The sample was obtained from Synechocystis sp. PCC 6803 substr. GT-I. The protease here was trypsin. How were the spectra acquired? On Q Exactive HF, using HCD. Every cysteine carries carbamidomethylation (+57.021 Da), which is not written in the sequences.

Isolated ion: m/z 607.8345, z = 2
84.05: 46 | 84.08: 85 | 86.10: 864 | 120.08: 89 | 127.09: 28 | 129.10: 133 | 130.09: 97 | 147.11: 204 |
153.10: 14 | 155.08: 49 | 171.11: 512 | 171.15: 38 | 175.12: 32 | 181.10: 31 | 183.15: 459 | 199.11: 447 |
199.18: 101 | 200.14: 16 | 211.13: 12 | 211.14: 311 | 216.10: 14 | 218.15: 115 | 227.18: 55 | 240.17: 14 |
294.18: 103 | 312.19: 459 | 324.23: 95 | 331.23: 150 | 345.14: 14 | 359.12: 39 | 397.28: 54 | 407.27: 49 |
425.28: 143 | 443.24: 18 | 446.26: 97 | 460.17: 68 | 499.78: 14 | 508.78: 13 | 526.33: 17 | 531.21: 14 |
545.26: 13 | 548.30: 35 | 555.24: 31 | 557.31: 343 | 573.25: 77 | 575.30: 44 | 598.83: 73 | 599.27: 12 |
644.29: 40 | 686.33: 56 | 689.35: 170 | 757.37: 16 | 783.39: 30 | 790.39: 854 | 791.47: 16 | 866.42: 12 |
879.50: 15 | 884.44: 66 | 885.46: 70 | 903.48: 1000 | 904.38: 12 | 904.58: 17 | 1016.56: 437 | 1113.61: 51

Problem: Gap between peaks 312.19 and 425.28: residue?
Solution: The observed gap, 113.09, agrees with the residue mass of leucine or isoleucine (L/I), 113.08.

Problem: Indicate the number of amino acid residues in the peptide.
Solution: 11 amino acid residues.

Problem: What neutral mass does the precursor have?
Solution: 1213.654 Da = 2 × (m/z − 1.00728).

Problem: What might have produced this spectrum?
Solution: TPILTNEDLAK (prob. 0.99)

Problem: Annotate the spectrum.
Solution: [(903.48, "y8"), (86.10, "imm(L/I)"), (790.39, "y7"), (171.11, "a2"), (183.15, "int. PI-CO"), (312.19, "b3"), (199.11, "b2"), (1016.56, "y9"), (557.31, "y10++"), (211.14, "int. PI"), (147.11, "y1"), (689.35, "y6"), (331.23, "y3"), (425.28, "b4"), (129.10, "y1-H2O"), (218.15, "y2"), (294.18, "b3-H2O"), (199.18, "int. IL-CO"), (130.09, "y1-NH3"), (446.26, "y4"), (324.23, "int. PIL"), (84.08, "imm(K-NH3)"), (598.83, "precursor-H2O++"), (885.46, "y8-H2O"), (460.17, "int. TNED"), (884.44, "b8"), (227.18, "int. IL"), (397.28, "a4"), (1113.61, "y10"), (407.27, "b4-H2O"), (84.05, "imm(E-H2O)"), (575.30, "y5"), (359.12, "int. NED"), (548.30, "y10-H2O++"), (181.10, "b2-H2O"), (443.24, "y8-H2O++"), (526.33, "b5"), (200.14, "y2-H2O"), (499.78, "y9-H2O++"), (216.10, "int. TN"), (345.14, "int. TNE"), (508.78, "y9++"), (866.42, "b8-H2O")]

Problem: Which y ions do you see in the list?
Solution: y1, y2, y3, y4, y5, y6, y7, y8, y9 and y10.

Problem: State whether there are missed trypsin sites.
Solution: No site was missed.

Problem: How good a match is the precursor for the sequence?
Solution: Calculation gives m/z 607.8350, hence an error of -0.8 ppm.